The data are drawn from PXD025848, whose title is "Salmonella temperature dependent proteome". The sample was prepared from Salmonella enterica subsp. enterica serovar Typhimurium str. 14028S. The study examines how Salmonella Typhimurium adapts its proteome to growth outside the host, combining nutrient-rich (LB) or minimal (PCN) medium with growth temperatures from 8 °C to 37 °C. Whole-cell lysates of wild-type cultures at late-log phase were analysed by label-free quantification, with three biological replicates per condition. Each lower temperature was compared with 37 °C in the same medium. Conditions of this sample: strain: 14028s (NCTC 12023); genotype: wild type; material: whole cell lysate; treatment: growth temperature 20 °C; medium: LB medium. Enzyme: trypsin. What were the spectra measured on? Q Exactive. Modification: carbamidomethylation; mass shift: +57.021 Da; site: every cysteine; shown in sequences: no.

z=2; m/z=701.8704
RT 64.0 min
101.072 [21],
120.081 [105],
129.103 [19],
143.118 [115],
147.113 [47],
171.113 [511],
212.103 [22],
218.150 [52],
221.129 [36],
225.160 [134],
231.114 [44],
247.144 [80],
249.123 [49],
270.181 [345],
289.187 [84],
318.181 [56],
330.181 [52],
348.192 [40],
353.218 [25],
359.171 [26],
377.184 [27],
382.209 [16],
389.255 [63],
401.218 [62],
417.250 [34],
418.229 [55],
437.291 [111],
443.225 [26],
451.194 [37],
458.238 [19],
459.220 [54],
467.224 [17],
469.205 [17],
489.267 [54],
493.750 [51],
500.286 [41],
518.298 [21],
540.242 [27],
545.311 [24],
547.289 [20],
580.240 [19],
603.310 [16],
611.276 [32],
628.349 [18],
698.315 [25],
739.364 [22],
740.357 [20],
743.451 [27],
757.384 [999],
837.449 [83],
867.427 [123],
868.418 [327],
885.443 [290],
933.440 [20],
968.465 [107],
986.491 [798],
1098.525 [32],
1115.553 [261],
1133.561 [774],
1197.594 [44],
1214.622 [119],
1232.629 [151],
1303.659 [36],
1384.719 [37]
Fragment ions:
mz,ion
147.11,y1 +K
218.15,y2 +A
289.19,y3 +A
418.23,y4 +E
489.27,y5 +A
603.31,y6 +N
757.38,y8 +GP
885.44,y9 +Q
443.23,y9^2
986.49,y10 +T
493.75,y10^2
1133.56,y11 +F
1232.63,y12 +V
1303.66,y13 +A
171.11,b2 +VA
270.18,b3 +V
417.25,b4 +F
518.30,b5 +T
129.10,y1-H2O
740.36,y8-NH3
867.43,y9-H2O
868.42,y9-NH3
1115.55,y11-H2O
1214.62,y12-H2O
500.29,b5-H2O
628.35,b6-H2O
143.12,a2
389.26,a4
212.10,int. PN
221.13,int. FT-CO
231.11,int. FT-H2O
247.14,int. VF
249.12,int. FT
318.18,int. AVF
330.18,int. VFT-H2O
348.19,int. VFT
359.17,int. FTQ-H2O
377.18,int. FTQ
101.07,immonium Q
120.08,immonium F
Matches: {"VAVFTQGPNAEAAK": "98%"}
Elemental formula: C62H99N17O20; Monoisotopic mass: 1401.7252 Da; Precursor mass error: +0.7 ppm; Intensity explained: 86%; Neutral mass: 1401.726 Da